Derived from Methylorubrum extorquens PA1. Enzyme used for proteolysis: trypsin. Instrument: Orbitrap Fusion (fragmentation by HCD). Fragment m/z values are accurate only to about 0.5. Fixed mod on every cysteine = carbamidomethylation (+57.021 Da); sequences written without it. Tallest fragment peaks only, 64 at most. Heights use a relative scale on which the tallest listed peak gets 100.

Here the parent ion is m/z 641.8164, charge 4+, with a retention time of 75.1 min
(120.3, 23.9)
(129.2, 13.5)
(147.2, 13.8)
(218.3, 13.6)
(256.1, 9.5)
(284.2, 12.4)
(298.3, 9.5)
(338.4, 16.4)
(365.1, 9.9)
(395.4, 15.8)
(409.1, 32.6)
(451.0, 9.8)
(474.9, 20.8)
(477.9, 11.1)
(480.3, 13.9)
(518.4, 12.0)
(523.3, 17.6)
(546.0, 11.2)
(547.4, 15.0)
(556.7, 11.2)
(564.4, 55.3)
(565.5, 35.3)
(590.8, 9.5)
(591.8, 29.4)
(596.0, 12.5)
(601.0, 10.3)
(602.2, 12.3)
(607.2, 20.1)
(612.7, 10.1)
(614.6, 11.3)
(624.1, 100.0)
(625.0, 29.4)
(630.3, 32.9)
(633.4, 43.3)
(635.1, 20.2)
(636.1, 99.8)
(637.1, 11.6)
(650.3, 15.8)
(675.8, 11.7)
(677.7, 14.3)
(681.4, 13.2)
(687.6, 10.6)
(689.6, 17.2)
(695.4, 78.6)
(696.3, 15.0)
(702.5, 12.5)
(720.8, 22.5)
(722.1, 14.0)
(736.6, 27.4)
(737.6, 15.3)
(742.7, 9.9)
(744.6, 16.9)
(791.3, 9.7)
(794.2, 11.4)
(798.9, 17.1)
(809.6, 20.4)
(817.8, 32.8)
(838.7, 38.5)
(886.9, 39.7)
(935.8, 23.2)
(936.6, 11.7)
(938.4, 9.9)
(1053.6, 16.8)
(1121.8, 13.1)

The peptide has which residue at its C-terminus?
Lysine (K)

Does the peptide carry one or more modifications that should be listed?
No reportable modification.

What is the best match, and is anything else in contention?
HLLEAMPPWQGGGHMIEDVTFAK
P(correct): 99%

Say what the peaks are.
y17(3+) or y11(2+) = 624.1, b6 = 695.4, b5 = 564.4, y16(2+) = 886.9, y15(2+) = 838.7, immonium F = 120.3, y17(2+) = 935.8, y7 = 809.6, y9 = 1053.6, b6+i = 696.3, y1 = 147.2, y2 = 218.3, y1-18 = 129.2, y13(2+) = 681.4, y10(2+) = 596.0

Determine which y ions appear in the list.
y1, y2, y7, y9, y10, y13, y15, y16 and y17.

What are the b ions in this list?
b5 and b6.

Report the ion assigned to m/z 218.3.
The peak at m/z 218.3 is the ion y2, which here means the last 2 residues (AK), charge 1+.